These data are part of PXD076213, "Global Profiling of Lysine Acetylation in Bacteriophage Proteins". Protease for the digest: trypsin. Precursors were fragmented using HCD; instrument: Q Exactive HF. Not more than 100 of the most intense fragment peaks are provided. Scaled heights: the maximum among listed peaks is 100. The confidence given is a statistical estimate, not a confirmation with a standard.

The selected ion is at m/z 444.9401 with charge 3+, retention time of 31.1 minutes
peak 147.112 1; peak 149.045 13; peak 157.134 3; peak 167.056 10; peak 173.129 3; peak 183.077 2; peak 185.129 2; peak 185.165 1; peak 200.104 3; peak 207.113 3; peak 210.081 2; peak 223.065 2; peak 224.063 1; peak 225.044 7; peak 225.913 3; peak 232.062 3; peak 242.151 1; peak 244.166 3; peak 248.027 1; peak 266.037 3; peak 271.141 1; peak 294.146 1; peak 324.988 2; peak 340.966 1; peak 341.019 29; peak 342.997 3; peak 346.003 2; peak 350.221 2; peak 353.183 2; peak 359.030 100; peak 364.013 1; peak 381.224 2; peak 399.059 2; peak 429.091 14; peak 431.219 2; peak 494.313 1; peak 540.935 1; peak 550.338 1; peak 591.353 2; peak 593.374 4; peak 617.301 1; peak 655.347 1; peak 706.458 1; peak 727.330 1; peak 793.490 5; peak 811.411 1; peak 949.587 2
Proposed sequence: AQALGVSLVIHPK [highly likely, 90%]
Modifications: none
Formula: C61H105N17O16
Calculated mass: 1331.7925 Da
Intensity explained: 10%
Cleavages seen: 10 of 12
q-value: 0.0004
Order not shown by the fragments: A1-Q2, G5-V6
Peak assignments: 147.112 (y1), 244.166 (y2), 381.224 (y3), 494.313 (y4), 593.374 (y5), 706.458 (y6), 793.490 (y7), 949.587 (y9), 200.104 (b2), 271.141 (b3), 183.077 (b2-NH3)